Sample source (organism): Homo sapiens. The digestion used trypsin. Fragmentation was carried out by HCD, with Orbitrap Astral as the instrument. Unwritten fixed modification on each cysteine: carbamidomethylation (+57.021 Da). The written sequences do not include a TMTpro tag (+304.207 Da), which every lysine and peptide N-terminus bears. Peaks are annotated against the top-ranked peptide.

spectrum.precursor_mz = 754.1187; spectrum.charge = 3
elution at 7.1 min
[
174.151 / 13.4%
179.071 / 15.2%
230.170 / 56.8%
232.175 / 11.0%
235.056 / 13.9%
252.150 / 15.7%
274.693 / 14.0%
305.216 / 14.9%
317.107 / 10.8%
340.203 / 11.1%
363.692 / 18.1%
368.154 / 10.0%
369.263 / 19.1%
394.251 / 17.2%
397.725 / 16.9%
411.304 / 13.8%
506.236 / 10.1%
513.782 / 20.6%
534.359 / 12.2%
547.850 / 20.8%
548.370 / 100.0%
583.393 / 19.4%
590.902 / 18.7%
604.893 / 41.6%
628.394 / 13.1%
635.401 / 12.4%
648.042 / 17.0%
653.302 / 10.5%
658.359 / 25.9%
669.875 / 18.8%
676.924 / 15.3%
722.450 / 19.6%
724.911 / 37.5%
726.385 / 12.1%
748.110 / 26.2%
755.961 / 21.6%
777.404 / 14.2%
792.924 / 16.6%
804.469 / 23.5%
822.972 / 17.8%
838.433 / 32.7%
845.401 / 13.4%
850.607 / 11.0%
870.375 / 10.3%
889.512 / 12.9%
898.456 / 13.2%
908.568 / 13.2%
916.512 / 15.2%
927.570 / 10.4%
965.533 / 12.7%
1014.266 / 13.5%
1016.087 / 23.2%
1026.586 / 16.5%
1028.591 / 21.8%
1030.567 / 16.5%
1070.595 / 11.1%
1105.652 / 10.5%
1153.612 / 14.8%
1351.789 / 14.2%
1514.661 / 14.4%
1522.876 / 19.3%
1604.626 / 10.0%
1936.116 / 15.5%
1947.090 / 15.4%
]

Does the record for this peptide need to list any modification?
No.

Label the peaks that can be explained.
274.693 is y(2)++; 305.216 is intact tag; 369.263 is b(1)++; 548.370 is y(2)+; 604.893 is b(6)++; 635.401 is y(3)+; 676.924 is b(8)++; 722.450 is y(4)+; 748.110 is precursor-H2O+++; 804.469 is b(10)-H2O++; 850.607 is b(2)+; 965.533 is y(6)+

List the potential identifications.
KLTGSLSGWSSPK (99%)